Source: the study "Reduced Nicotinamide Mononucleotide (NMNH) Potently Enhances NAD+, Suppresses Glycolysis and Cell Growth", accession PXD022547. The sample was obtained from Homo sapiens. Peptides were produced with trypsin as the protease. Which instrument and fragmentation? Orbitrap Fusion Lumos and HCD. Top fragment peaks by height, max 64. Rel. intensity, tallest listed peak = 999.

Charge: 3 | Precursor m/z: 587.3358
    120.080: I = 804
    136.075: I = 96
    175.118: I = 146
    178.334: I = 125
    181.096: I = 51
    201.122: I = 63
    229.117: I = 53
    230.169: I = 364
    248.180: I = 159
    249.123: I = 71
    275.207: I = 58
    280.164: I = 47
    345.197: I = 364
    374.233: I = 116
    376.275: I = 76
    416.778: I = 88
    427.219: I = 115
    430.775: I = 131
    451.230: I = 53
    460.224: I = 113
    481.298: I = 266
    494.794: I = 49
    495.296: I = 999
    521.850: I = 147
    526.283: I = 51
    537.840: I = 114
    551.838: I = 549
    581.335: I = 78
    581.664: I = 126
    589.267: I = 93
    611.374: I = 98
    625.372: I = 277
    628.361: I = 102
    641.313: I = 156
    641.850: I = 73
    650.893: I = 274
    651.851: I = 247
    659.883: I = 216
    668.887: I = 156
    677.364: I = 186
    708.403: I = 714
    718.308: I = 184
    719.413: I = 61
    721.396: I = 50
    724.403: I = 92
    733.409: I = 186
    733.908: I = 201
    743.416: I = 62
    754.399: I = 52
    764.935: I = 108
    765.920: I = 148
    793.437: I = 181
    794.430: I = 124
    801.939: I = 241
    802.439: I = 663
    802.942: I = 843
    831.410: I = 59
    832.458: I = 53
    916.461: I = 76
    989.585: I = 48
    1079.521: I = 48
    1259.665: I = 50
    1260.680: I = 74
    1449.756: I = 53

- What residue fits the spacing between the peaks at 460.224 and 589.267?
  Gap 129.043: glutamate (E), residue mass 129.043.

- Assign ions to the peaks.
  - y1, 175.118
- y7++, 521.850
- y9++, 650.893
- b1, 345.197
- b2, 460.224
- b3, 589.267
- b4, 718.308
- b7++, 651.851
- b9++, 764.935
- prec-H2O+++, 581.335
- prec-NH3+++, 581.664
- cleaved tag, 230.169

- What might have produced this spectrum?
  (tmt)-N(deam)DEELNK(tmt)LLGR
Confidence in the match: 99%

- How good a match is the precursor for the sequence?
  The error is -1.5 ppm relative to the theoretical m/z of 587.3367.

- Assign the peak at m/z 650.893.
  m/z 650.893 is identified as y9++, representing the last 9 residues (EELNKLLGR), charge 2+.

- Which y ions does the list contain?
  y1, y7 and y9.

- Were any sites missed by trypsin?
  1 skipped, after K7.